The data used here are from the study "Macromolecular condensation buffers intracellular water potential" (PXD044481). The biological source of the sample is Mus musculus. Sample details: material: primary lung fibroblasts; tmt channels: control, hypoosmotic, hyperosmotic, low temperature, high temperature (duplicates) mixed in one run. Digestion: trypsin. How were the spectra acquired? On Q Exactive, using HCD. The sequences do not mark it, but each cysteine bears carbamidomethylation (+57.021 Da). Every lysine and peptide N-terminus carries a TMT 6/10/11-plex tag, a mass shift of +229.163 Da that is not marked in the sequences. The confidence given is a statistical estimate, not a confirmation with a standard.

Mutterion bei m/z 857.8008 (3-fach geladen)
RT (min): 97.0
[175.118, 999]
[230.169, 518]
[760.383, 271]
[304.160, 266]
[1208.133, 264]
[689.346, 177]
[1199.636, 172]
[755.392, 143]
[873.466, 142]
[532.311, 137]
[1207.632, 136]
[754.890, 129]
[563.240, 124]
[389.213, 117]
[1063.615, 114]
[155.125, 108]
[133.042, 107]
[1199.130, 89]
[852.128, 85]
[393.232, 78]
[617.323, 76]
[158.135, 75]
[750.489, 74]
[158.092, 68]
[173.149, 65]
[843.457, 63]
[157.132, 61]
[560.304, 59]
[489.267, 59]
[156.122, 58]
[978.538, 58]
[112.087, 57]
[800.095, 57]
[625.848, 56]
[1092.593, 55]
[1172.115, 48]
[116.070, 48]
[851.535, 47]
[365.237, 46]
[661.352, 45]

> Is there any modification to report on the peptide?
None to report.

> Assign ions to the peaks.
y1+ = 175.118, whole tag = 230.169, b14++ iso1 = 1199.636, y10++ iso1 = 755.392, b5++ = 532.311, y10++ = 754.890, y3+ = 389.213, b5+ = 1063.615, b14++ = 1199.130, parent-NH3+++ = 852.128, b1+ = 393.232, y5+ = 617.323, b2+ = 750.489, y1-NH3+ = 158.092, imm(R-NH3) = 112.087, y8++ = 625.848, b3+ = 851.535, a1+ = 365.237, b7++ = 661.352

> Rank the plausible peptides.
1. YKTPDEEFKEVEVDR 99%